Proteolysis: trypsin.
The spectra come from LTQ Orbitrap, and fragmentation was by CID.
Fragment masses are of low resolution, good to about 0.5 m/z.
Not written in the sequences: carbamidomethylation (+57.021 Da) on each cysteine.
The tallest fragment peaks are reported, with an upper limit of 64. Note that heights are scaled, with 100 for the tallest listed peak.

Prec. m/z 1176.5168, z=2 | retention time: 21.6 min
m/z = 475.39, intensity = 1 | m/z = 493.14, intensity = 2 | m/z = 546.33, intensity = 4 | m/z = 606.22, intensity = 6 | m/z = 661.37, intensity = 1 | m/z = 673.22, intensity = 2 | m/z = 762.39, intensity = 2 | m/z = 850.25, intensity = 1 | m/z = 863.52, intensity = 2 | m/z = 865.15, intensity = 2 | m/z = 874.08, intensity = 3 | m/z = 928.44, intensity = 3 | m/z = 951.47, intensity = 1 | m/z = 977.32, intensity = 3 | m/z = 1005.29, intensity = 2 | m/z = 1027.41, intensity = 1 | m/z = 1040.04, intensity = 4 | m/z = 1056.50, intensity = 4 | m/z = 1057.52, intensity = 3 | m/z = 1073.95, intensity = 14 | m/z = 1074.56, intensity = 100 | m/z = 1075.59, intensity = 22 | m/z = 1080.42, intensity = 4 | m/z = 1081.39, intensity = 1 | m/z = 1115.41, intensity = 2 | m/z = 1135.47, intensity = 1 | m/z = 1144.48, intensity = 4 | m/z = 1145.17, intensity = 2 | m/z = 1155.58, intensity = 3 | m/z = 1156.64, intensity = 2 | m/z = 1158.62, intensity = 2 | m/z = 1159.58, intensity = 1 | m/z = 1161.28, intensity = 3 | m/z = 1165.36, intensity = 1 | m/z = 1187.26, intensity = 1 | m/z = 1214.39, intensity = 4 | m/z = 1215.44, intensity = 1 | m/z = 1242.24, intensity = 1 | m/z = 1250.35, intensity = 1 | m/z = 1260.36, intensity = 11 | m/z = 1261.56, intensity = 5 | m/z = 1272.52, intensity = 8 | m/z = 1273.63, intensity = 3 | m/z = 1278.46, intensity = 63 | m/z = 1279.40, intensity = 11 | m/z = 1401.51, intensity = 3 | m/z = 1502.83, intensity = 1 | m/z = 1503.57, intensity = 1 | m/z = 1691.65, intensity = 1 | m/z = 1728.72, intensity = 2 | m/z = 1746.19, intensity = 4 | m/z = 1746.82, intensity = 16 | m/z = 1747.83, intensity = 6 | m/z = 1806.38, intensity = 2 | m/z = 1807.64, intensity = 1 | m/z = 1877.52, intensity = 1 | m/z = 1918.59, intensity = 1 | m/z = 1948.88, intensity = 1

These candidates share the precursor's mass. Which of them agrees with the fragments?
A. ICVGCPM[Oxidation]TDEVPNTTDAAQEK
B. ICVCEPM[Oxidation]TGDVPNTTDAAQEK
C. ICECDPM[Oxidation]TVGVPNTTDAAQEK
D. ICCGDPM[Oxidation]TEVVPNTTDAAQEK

Option D, ICCGDPM[Oxidation]TEVVPNTTDAAQEK.

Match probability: 99%
Ions assigned:
y5: 546.33
b5: 606.22
y7: 762.39
b7: 850.25
y16++: 874.08
y9: 977.32
y19++: 1040.04
y10-H2O: 1056.50
y10: 1074.56
y10 iso1: 1075.59
b9: 1080.42
b9 iso1: 1081.39
y11-H2O: 1155.58
b11-H2O: 1260.36
b11-H2O iso1: 1261.56
y12: 1272.52
y12 iso1: 1273.63
b11: 1278.46
b11 iso1: 1279.40
y16: 1746.82
y16 iso1: 1747.83